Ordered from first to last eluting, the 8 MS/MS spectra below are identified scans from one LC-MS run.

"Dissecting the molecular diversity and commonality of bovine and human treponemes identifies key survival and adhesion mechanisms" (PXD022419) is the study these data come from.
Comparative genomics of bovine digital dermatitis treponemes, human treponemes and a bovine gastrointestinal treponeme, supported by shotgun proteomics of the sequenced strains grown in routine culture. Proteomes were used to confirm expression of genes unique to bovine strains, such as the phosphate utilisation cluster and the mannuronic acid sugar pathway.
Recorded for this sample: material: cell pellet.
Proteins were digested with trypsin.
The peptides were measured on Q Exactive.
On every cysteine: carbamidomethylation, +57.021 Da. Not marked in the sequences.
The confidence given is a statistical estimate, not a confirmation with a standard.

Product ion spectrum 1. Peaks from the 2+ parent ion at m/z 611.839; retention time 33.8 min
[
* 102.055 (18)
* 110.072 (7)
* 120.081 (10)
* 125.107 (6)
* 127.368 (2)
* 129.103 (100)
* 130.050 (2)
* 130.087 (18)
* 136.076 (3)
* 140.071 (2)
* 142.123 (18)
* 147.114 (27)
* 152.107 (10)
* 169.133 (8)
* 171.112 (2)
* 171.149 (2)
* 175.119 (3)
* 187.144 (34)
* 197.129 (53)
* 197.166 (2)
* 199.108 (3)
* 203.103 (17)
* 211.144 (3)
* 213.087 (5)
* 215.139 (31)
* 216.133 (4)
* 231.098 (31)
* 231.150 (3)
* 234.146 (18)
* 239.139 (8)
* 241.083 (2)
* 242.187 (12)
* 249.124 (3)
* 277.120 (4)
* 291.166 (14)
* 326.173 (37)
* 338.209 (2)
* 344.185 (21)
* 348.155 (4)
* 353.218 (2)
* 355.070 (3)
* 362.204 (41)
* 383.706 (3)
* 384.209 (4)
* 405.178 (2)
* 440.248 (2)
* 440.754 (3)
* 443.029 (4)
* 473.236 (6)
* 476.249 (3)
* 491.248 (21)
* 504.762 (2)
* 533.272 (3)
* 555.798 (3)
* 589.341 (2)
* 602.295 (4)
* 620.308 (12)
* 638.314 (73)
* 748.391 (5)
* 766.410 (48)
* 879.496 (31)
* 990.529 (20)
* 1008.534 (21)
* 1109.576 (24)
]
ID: LTELKFEAGSK - firm, 99%
Elemental formula: C55H91N13O18
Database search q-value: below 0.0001
Residues the ladder does not order: none
What each peak is:
y1 +K	147.114
y2 +S	234.146
y3 +G	291.166
y4 +A	362.204
y5 +E	491.248
y6 +F	638.314
y7 +K	766.410
y7(2+)	383.706
y8 +L	879.496
y8(2+)	440.248
y9 +E	1008.534
y9(2+)	504.762
y10 +T	1109.576
b2 +LT	215.139
b3 +E	344.185
y1-18	129.103
y1-17	130.087
y2-18	216.133
y5-18	473.236
y6-18	620.308
y7-18	748.391
y9-18	990.529
b2-18	197.129
b3-18	326.173
a2	187.144
internal TE-28	203.103
internal TE-18	213.087
internal TE	231.098
internal LK	242.187
internal FE-28	249.124
internal FE	277.120
internal FEA	348.155
internal FEAG	405.178
internal KFEA	476.249
immonium E	102.055
immonium F	120.081

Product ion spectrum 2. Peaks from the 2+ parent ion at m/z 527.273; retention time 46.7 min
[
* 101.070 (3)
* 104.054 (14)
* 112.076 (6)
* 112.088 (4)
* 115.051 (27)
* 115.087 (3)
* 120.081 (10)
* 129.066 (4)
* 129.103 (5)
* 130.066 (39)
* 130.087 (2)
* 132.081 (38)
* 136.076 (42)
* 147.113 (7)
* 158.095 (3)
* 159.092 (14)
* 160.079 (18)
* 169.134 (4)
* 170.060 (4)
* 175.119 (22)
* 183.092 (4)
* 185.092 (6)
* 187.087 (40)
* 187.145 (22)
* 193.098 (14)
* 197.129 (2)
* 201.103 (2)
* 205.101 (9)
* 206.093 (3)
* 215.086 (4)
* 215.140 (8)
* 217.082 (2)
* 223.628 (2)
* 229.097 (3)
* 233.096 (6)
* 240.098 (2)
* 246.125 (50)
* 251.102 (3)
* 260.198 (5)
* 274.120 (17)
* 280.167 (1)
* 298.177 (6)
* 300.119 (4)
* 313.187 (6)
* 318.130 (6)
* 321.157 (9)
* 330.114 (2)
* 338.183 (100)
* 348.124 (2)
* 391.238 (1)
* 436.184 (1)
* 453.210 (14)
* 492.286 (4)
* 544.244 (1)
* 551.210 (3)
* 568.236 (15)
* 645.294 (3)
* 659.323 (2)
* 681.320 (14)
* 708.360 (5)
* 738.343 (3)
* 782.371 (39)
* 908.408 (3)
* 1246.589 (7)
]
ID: MTITDTMLK - good, 90%
Elemental formula: C44H80N10O15S2
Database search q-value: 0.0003
Residues the ladder does not order: M1-T2, T4-D5
What each peak is:
y1 +K	147.113
y2 +L	260.198
y3 +M	391.238
y4 +T	492.286
y6 +TD	708.360
b2 +MT	233.096
y1-18	129.103
y1-17	130.087
b2-18	215.086
b5-18	544.244
b6-18	645.294
a2	205.101
immonium M	104.054
Probably co-isolated: SWTIDDYR [z=2] - y1 175.119, b2 274.120, y2 338.183, y3 453.210, y4 568.236, y5 681.320, y6 782.371

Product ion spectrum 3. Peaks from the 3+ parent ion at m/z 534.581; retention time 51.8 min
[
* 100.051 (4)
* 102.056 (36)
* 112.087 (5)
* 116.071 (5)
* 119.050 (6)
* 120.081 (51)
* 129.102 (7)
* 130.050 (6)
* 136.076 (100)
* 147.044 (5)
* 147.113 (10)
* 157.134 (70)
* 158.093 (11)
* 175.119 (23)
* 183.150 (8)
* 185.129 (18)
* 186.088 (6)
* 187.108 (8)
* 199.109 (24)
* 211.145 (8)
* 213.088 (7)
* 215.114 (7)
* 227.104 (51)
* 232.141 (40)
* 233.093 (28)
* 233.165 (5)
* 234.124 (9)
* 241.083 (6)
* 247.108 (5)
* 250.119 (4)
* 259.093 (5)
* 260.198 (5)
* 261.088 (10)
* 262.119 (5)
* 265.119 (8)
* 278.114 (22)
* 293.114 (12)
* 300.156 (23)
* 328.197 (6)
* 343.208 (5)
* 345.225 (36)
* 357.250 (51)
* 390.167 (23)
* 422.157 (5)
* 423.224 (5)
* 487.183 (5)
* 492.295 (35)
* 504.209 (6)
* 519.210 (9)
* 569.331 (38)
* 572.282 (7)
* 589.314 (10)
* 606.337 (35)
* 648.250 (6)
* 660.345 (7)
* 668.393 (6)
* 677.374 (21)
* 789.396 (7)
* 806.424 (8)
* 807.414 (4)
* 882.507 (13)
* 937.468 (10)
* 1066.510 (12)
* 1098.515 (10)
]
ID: YNPEYEEANFLGR - firm, 99%
Elemental formula: C72H100N18O24
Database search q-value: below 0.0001
Protein match: Putative peptidase (ygeY, A0A0B7GUD4)
Protein positions: 246-258
Residues the ladder does not order: Y1-N2, P3-E4, Y5-E6
What each peak is:
y1 +R	175.119
y2 +G	232.141
y3 +L	345.225
y4 +F	492.295
y5 +N	606.337
y6 +A	677.374
y7 +E	806.424
y9 +YE	1098.515
b2 +YN	278.114
b4 +PE	504.209
y1-17	158.093
y2-17	215.114
y3-17	328.197
y5-17	589.314
y6-17	660.345
y7-17	789.396
b2-17	261.088
b4-17	487.183
a2	250.119
internal AN	186.088
internal PE-28	199.109
internal PE	227.104
internal NF-28	234.124
internal EE-18	241.083
internal EE	259.093
internal NF	262.119
internal EY-28	265.119
internal EY	293.114
internal PEY	390.167
internal EYE	422.157
internal PEYE	519.210
internal PEYEE	648.250
immonium E	102.056
immonium R-17	112.087
immonium F	120.081
immonium Y	136.076

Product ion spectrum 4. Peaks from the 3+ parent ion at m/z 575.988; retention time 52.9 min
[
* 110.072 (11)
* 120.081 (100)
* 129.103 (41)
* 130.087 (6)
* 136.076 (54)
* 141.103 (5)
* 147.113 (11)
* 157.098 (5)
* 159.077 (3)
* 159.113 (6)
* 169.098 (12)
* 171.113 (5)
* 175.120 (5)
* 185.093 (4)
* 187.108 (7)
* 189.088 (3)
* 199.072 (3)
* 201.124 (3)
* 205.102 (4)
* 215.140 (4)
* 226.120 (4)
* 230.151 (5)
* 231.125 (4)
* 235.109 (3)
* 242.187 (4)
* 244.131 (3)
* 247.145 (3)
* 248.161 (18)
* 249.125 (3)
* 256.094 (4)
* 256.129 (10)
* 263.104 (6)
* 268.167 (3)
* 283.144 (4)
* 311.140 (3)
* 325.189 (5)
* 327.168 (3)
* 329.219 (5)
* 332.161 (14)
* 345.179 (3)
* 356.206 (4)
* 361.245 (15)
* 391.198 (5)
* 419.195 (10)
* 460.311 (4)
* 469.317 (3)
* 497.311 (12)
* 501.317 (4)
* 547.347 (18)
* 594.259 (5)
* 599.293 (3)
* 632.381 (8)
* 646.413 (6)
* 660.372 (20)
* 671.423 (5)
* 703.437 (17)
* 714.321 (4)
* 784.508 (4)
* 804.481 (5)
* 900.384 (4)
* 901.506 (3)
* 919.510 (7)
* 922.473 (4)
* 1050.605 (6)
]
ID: KISPAYFDTGVSVLTK - firm, 99%
Elemental formula: C80H128N18O24
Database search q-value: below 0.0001
Protein match: Substrate-binding domain-containing protein (FUT82_05760, A0A0B7GZW5)
Protein positions: 283-298
Residues the ladder does not order: K1-I2, P4-A5
What each peak is:
y1 +K	147.113
y2 +T	248.161
y3 +L	361.245
y4 +V	460.311
y5 +S	547.347
y6 +V	646.413
y7 +G	703.437
y8 +T	804.481
y9 +D	919.510
b2 +KI	242.187
b3 +S	329.219
b5 +PA	497.311
b6 +Y	660.372
b8 +FD	922.473
y1-18	129.103
y1-17	130.087
y2-18	230.151
y9-18	901.506
a5	469.317
a6	632.381
internal PA-28	141.103
internal GV	157.098
internal TG	159.077
internal VS-28	159.113
internal PA	169.098
internal SP	185.093
internal VS	187.108
internal IS	201.124
internal LT	215.140
internal GVS-18	226.120
internal AY	235.109
internal GVS	244.131
internal SPA	256.129
internal FD	263.104
internal YF-28	283.144
internal YF	311.140
internal PAY	332.161
internal TGVS	345.179
internal SPAY	419.195
internal PAYFD	594.259
immonium F	120.081
immonium Y	136.076
Probably co-isolated: RAQQDDADILKHELGINLVR [z=4] - y1 175.120, b3 356.206, y4 501.317, b5 599.293, y6 671.423, b6 714.321, y7 784.508, b8 900.384, y9 1050.605

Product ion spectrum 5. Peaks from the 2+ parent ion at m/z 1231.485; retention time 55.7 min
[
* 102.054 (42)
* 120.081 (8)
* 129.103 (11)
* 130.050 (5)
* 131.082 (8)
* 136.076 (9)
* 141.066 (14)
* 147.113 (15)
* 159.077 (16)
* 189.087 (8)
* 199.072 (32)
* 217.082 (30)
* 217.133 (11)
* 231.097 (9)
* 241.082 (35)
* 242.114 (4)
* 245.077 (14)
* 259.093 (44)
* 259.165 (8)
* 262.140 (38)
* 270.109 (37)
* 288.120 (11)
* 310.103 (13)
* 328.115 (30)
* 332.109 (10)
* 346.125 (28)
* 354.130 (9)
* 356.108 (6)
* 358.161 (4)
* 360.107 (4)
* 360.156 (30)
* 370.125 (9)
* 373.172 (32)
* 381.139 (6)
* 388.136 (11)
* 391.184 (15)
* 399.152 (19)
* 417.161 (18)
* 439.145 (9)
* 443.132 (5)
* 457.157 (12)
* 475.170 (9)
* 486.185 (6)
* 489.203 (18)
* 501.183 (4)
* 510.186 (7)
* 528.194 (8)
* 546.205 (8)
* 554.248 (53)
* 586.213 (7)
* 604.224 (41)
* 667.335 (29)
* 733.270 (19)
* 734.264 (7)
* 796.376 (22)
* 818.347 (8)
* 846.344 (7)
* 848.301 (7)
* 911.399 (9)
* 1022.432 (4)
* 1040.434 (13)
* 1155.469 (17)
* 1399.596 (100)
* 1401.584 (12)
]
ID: ASEEESEDADPFDEDELYEDK - firm, 99%
Elemental formula: C102H144N22O49
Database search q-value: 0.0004
Protein match: Small ribosomal subunit protein uS2 (rpsB, A0A0B7GX46)
Protein positions: 272-292
Residues the ladder does not order: A1-S2, S6-D10, P11-F12
What each peak is:
y1 +K	147.113
y2 +D	262.140
y3 +E	391.184
y4 +Y	554.248
y5 +L	667.335
y6 +E	796.376
y7 +D	911.399
y8 +E	1040.434
y9 +D	1155.469
y11 +PF	1399.596
b2 +AS	159.077
b3 +E	288.120
b4 +E	417.161
b5 +E	546.205
y1-18	129.103
y3-18	373.172
y8-18	1022.432
b2-18	141.066
b3-18	270.109
b4-18	399.152
b5-18	528.194
a2	131.082
internal SE-28	189.087
internal SE-18	199.072
internal SE	217.082
internal EE-28	231.097
internal EE-18	241.082
internal ED	245.077
internal EE	259.093
internal SEE-18	328.115
internal SED	332.109
internal SEE	346.125
internal DEL	358.161
internal DED	360.107
internal DPF	360.156
internal EEE-18	370.125
internal EEE	388.136
internal SEEE	475.170
internal PFDED	604.224
internal PFDEDE	733.270
immonium E	102.054
immonium F	120.081
immonium Y	136.076

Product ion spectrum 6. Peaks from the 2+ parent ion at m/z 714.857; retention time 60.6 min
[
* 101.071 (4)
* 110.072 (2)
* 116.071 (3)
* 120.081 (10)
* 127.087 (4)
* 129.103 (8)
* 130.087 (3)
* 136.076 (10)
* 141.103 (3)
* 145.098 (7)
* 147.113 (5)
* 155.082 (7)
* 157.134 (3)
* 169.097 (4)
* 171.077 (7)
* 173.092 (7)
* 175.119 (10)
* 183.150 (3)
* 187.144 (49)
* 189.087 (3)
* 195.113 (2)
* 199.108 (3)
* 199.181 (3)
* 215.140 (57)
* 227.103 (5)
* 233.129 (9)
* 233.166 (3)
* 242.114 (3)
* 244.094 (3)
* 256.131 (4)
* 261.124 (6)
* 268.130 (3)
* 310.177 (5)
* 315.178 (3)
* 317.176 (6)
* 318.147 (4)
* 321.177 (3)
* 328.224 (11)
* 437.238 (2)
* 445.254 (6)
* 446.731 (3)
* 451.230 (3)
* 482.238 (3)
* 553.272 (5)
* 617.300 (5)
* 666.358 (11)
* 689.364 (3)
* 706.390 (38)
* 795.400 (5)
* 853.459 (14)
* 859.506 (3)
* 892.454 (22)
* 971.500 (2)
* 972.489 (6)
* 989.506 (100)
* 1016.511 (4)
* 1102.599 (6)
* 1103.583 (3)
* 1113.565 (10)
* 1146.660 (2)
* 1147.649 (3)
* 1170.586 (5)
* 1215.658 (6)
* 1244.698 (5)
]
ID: TATIDQLFNDYK - good, 90%
Elemental formula: C64H97N15O22
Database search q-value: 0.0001
Protein match: NADPH-dependent glutamate synthase (sudA, A0A0B7GTF1)
Protein positions: 253-264
Residues the ladder does not order: T1-A2, T3-D10
What each peak is:
y1 +K	147.113
y2 +Y	310.177
b2 +TA	173.092
y1-18	129.103
y1-17	130.087
b2-18	155.082
b3-18	256.131
a2	145.098
immonium Q	101.071
immonium F	120.081
immonium Y	136.076

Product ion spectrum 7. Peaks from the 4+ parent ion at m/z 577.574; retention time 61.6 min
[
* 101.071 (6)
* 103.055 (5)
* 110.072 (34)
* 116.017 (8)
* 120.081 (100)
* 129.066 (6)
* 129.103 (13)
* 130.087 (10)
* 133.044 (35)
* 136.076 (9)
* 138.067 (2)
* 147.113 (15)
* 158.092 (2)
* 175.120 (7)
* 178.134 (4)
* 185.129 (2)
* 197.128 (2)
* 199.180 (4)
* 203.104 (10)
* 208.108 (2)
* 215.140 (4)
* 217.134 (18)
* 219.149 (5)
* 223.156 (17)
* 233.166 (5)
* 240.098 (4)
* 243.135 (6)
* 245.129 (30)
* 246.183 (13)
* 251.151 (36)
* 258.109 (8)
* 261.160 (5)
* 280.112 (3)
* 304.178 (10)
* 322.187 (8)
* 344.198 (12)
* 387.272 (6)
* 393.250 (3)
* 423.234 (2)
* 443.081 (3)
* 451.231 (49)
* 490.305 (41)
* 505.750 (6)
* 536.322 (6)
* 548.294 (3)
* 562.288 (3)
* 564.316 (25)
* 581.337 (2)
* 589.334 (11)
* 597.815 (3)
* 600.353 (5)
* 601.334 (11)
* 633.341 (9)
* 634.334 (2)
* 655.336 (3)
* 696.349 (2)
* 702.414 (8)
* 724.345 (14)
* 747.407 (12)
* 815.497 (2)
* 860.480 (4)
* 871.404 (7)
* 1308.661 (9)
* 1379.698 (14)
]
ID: IGAQHHTAHGLANALLISDVIR - good, 90%
Elemental formula: C101H167N33O29
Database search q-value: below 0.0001
Protein match: Aldehyde-alcohol dehydrogenase (adhE, A0A0B7H3C5)
Protein positions: 726-747
Residues the ladder does not order: I1-G10, S18-D19, V20-I21
What each peak is:
y1 +R	175.120
y3 +VI	387.272
y5 +SD	589.334
y6 +I	702.414
y7 +L	815.497
b10(2+)	505.750
b11(2+) +L	562.288
b12(2+) +A	597.815
b13 +N	1308.661
b14 +A	1379.698
y1-17	158.092
b5-18(2+)	245.129
immonium Q	101.071
immonium H	110.072
Probably co-isolated: HLAEICFLEQPFVK [z=3] - y1 147.113, y2 246.183, b2 251.151, b3 322.187, y3 393.250, b4 451.231, y4 490.305, b5 564.316, b6 724.345, y6 747.407

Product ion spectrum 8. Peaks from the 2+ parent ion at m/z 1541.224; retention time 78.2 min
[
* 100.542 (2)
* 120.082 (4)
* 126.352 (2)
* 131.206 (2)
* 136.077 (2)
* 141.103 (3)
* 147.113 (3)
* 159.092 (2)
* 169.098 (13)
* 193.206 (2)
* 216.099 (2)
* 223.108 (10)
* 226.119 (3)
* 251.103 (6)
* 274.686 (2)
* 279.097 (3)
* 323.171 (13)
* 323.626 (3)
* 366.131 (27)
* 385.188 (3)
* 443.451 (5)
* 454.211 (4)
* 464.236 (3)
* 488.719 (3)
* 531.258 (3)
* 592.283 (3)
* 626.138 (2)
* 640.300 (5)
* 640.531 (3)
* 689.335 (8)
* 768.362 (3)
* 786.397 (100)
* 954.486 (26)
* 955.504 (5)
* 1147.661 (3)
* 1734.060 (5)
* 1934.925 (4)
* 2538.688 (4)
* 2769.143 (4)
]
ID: SYDVPAFSQGTFFTTYTVDPAPPQMWK - good, 90%
Elemental formula: C145H201N31O42S
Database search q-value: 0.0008
Residues the ladder does not order: S1-Y2, V4-D19, P20-A21, M25-W26
What each peak is:
y1 +K	147.113
y3 +MW	464.236
y4 +Q	592.283
y5 +P	689.335
y6 +P	786.397
y8 +PA	954.486
b2 +SY	251.103
b3 +D	366.131
a2	223.108
internal PA-28	141.103
internal PA	169.098
internal SQ	216.099
internal PQ	226.119
internal YD	279.097
internal PPQ	323.171
internal PPQM	454.211
internal PAFSQ	531.258
immonium F	120.082
immonium Y	136.077
immonium W	159.092